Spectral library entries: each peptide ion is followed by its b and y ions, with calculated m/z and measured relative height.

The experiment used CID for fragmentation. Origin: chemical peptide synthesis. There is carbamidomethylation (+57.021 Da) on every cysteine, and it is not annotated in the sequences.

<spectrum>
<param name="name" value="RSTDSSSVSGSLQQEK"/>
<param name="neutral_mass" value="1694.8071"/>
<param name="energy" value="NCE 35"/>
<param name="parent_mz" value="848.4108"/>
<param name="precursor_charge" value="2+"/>
<peak_mz>244.140 276.155 345.188 404.214 454.209 460.215 488.259 532.273 547.247 575.291 634.279 645.357 646.807 676.320 710.837 721.311 726.844 732.389 770.360 775.358 789.410 820.380 876.442 907.412 964.433 975.511 1051.465 1062.543 1149.575 1164.549 1236.607 1292.608 1351.634 1420.666 1452.681 1539.713 1549.709</peak_mz>
<ab>8 92 44 65 12 1000 6 91 73 12 124 105 74 34 59 136 59 56 47 133 336 804 448 216 187 89 291 47 99 460 994 543 24 234 26 46 324</ab>
<ion>"b2" "y2" "b3" "y3" "b9++" "b4" "y9++" "y4" "b5" "y11++" "b6" "y5" "b13++" "y13++" "b14++" "b7" "y14++" "y6" "y15++" "b15++" "y7" "b8" "y8" "b9" "b10" "y9" "b11" "y10" "y11" "b12" "y12" "b13" "y13" "b14" "y14" "y15" "b15"</ion>
</spectrum>

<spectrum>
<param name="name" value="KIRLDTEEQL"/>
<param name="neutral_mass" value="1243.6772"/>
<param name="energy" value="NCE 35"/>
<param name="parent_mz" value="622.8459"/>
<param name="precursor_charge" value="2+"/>
<peak_mz>242.186 260.160 364.227 389.203 398.287 428.748 493.269 502.256 511.371 518.246 557.299 558.798 619.293 626.398 727.446 734.320 847.404 856.489 985.531 1003.505 1113.590 1116.589</peak_mz>
<ab>81 40 5 26 48 40 144 84 32 8 1000 183 1 37 31 5 15 172 273 40 13 48</ab>
<ion>"b2" "y2" "b6++" "y3" "b3" "b7++" "b8++" "y8++" "b4" "y4" "b9++" "y9++" "y5" "b5" "b6" "y6" "y7" "b7" "b8" "y8" "b9" "y9"</ion>
</spectrum>

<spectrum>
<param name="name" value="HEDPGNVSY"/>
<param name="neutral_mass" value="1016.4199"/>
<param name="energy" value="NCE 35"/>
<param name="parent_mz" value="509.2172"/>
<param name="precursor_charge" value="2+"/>
<peak_mz>182.081 240.098 267.109 269.113 325.630 368.182 375.164 382.136 418.680 479.188 536.210 539.246 636.299 650.253 749.321 836.353 880.368</peak_mz>
<ab>229 1 4 696 12 133 144 54 491 5 10 1 47 209 1000 434 1</ab>
<ion>"y1" "b4++" "b2" "y2" "b6++" "y3" "b7++" "b3" "b8++" "b4" "b5" "y5" "y6" "b6" "b7" "b8" "y8"</ion>
</spectrum>

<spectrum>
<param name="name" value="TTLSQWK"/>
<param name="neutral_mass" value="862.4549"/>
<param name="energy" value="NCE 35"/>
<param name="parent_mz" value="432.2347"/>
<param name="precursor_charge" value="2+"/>
<peak_mz>147.113 203.103 316.187 331.187 333.192 381.711 403.219 461.251 531.277 548.283 661.367 717.357 762.414</peak_mz>
<ab>63 330 23 65 52 21 51 42 19 341 1000 121 30</ab>
<ion>"y1" "b2" "b3" "y5++" "y2" "y6++" "b4" "y3" "b5" "y4" "y5" "b6" "y6"</ion>
</spectrum>

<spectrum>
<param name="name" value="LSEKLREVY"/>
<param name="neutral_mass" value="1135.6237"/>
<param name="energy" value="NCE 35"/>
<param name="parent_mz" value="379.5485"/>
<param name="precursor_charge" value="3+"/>
<peak_mz>182.081 201.123 229.634 281.150 286.176 330.166 340.192 364.227 404.240 410.192 428.748 458.261 468.761 478.282 512.277 566.293 571.345 679.377 727.446 807.472 856.489</peak_mz>
<ab>72 38 1 4 1 3 3 100 18 1 12 2 175 220 1000 4 1 3 1 2 1</ab>
<ion>"y1" "b2" "b4++" "y2" "b5++" "b3" "y5++" "b6++" "y6++" "y3" "b7++" "b4" "y7++" "b8++" "y8++" "y4" "b5" "y5" "b6" "y6" "b7"</ion>
</spectrum>

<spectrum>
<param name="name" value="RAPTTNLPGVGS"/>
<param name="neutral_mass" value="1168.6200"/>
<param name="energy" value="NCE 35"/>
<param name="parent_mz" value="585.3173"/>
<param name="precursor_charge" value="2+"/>
<peak_mz>228.146 262.140 319.161 321.172 325.198 377.714 416.214 426.240 426.246 454.751 504.285 527.294 529.298 532.796 641.337 643.341 744.389 754.421 845.436 851.473 908.495 942.489 1007.563 1013.526 1064.585</peak_mz>
<ab>32 4 3 1 4 6 486 33 33 30 1000 65 60 442 60 13 9 604 2 7 53 58 78 2 3</ab>
<ion>"b2" "y3" "y4" "b6++" "b3" "b7++" "y5" "b8++" "b4" "b9++" "b10++" "b5" "y6" "b11++" "b6" "y7" "y8" "b7" "y9" "b8" "b9" "y10" "b10" "y11" "b11"</ion>
</spectrum>

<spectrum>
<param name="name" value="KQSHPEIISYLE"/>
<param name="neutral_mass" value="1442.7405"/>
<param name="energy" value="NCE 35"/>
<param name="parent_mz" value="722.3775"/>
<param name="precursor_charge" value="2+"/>
<peak_mz>257.161 261.145 344.193 354.177 410.719 424.208 467.261 481.252 510.777 511.240 578.305 592.309 594.301 624.324 648.851 707.347 737.408 820.431 866.451 933.515 963.503 1020.547 1100.562 1183.611 1187.594 1296.695 1315.653</peak_mz>
<ab>3 53 7 2 4 18 22 142 61 61 54 304 4 38 1000 42 11 96 2 209 141 66 12 108 13 15 9</ab>
<ion>"b2" "y2" "b3" "b6++" "b7++" "y3" "b8++" "b4" "b9++" "y4" "b5" "b10++" "y10++" "y5" "b11++" "b6" "y6" "b7" "y7" "b8" "y8" "b9" "y9" "b10" "y10" "b11" "y11"</ion>
</spectrum>

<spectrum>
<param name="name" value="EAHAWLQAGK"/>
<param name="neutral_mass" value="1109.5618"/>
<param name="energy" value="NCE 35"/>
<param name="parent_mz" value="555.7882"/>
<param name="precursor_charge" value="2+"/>
<peak_mz>201.087 204.134 275.171 298.135 338.146 351.700 354.677 387.219 403.230 409.183 418.706 454.225 455.748 482.735 491.267 516.314 595.262 702.393 708.346 773.430 836.405 907.442 910.489 964.464 981.526</peak_mz>
<ab>3 30 73 1 107 2 2 7 63 74 4 6 1000 11 123 182 47 398 50 410 43 40 31 41 2</ab>
<ion>"b2" "y2" "y3" "b5++" "b3" "y6++" "b6++" "y7++" "y4" "b4" "b7++" "b8++" "y8++" "b9++" "y9++" "y5" "b5" "y6" "b6" "y7" "b7" "b8" "y8" "b9" "y9"</ion>
</spectrum>

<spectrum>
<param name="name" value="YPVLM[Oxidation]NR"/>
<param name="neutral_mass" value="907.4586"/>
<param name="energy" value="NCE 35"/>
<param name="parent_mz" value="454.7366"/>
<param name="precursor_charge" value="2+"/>
<peak_mz>175.119 261.123 275.144 289.162 324.679 360.192 373.205 436.197 473.276 549.281 620.311 648.350 734.354 745.403</peak_mz>
<ab>10 140 4 25 56 78 1000 158 23 305 16 416 6 107</ab>
<ion>"y1" "b2" "y4++" "y2" "y5++" "b3" "y6++" "y3" "b4" "y4" "b5" "y5" "b6" "y6"</ion>
</spectrum>